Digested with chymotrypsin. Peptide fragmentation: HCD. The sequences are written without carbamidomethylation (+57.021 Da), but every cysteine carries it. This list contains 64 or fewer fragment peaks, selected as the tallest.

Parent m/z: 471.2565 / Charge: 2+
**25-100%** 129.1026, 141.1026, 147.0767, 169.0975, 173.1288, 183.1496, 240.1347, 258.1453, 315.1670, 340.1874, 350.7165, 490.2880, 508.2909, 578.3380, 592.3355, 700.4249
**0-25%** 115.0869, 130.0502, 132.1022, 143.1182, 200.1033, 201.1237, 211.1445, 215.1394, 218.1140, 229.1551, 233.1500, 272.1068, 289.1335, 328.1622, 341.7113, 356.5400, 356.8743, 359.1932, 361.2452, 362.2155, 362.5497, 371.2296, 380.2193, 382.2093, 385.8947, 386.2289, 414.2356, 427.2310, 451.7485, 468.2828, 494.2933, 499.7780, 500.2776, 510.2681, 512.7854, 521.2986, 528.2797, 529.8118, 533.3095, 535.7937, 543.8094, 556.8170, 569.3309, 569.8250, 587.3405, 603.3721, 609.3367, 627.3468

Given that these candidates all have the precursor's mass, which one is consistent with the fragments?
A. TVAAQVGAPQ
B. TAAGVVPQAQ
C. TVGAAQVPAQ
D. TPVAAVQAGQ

TVGAAQVPAQ, listed as C. The number of matched b and y ions is 4 for A, 2 for B, 8 for C and 1 for D.

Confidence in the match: high, 99%
Peaks accounted for:
y1-NH3	130.0502
y1	147.0767
a2	173.1288
y2-H2O	200.1033
b2	201.1237
y2	218.1140
b3-H2O	240.1347
b3	258.1453
y3	315.1670
internal GAAQ	328.1622
b5-H2O	382.2093
y4	414.2356
b6-H2O	510.2681
b6	528.2797
b7-H2O	609.3367
b7	627.3468